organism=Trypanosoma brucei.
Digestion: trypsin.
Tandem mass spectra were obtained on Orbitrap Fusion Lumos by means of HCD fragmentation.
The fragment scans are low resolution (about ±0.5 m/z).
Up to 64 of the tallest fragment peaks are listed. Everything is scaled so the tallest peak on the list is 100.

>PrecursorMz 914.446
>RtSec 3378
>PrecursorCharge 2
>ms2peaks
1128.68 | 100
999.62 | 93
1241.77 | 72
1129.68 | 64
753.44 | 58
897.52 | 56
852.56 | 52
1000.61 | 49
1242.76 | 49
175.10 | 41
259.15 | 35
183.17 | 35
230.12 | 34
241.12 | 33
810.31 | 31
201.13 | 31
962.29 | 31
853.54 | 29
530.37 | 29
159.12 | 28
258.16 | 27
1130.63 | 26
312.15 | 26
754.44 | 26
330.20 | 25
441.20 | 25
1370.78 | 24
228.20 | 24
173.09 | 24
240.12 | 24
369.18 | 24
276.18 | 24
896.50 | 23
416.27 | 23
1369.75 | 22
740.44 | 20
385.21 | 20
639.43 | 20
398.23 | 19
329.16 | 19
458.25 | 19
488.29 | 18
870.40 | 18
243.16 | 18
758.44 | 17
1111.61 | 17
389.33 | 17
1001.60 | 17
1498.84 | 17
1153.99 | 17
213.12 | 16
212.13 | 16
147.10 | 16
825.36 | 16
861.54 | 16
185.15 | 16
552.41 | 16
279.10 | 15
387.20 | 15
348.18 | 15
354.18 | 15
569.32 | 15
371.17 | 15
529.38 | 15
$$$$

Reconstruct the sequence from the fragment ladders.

Precursor neutral mass is 1826.877 Da (m/z 914.446, charge state 2+).

y series, read from the C-terminus, beginning at water plus a proton (19.018):
y1 175.10: +156.08 = R
y2 276.18: +101.08 = T
y3 389.33: +113.15 = L/I
y4 552.41: +163.08 = Y
y5 639.43: +87.02 = S
y6 753.44: +114.01 = N
y7 852.56: +99.12 = V
y8 999.62: +147.06 = F
y9 1128.68: +129.06 = E
y10 1241.77: +113.09 = L/I
y11 1369.75: +127.98 = K/Q
y12 1498.84: +129.09 = E
Beyond the last y ion, up to the whole peptide (MH+): 329.04 = a gap of unknown composition

b ions read from the N-terminal end; the starting point is a proton (1.007):
b2 201.13: +200.12 = tentatively A + E, or L/I + S, or T + V, order unknown
b3 330.20: +129.07 = E

Putting the steps together: (200.12 Da)EE(K/Q)LEFVNSYLTR. This is not a full sequence. L stands for leucine or isoleucine, which have the same mass.

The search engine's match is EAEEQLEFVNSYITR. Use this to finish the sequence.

200.12 = EA (calculated 200.080)
Whole peptide: calculated 1826.869 Da, measured 1826.877.

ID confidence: almost certain
Fragment matches:
173.09 → a2
175.10 → y1
183.17 → b2-18
201.13 → b2
258.16 → y2-18
276.18 → y2
312.15 → b3-18
330.20 → b3
389.33 → y3
441.20 → b4-18
552.41 → y4
569.32 → b5-18
639.43 → y5
753.44 → y6
754.44 → y6 M+1
852.56 → y7
853.54 → y7 M+1
999.62 → y8
1000.61 → y8 M+1
1111.61 → y9-17
1128.68 → y9
1129.68 → y9 M+1
1241.77 → y10
1242.76 → y10 M+1
1369.75 → y11
1498.84 → y12